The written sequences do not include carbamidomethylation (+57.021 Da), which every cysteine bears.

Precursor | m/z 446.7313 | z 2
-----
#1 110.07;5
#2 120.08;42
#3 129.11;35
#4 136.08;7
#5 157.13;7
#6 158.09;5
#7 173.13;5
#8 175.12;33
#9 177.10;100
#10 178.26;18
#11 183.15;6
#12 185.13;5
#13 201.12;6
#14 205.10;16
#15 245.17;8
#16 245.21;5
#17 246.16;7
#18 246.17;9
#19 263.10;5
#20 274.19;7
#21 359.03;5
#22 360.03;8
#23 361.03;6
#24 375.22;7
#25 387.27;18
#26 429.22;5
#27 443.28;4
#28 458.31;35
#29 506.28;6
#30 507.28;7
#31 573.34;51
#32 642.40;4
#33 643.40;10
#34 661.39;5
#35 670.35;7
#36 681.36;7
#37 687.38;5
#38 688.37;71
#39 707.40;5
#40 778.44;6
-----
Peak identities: 175.12 [y1]; 274.19 [y2]; 387.27 [y3]; 458.31 [y4]; 573.34 [y5]; 688.37 [y6]; 205.10 [b2]; 158.09 [y1-NH3]; 670.35 [y6-H2O]; 177.10 [a2]; 157.13 [int AL-CO]; 185.13 [int AL]; 263.10 [int FD]; 120.08 [immonium F]
Matches:
  GFDN(deam)ALVR: very strong, 99%
Formula: C39H61N11O13
Theoretical neutral mass: 891.4450 Da
Precursor mass error: +3.4 ppm
Share of listed intensity explained: 66%
Backbone bonds with an ion: 6 of 7
From protein: Probable branched-chain-amino-acid aminotransferase (ilvE1, Q2KAZ1)

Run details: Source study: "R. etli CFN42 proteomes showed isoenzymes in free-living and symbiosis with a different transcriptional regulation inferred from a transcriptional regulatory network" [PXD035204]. Material from Rhizobium etli CFN 42 was analysed. Sample details: strain: CFN42; material: bacteroids from root nodules; setting: symbiosis with Phaseolus vulgaris; time: 18 days post-inoculation. Proteolysis was carried out with trypsin. Fragmentation was carried out by HCD, with LTQ as the instrument.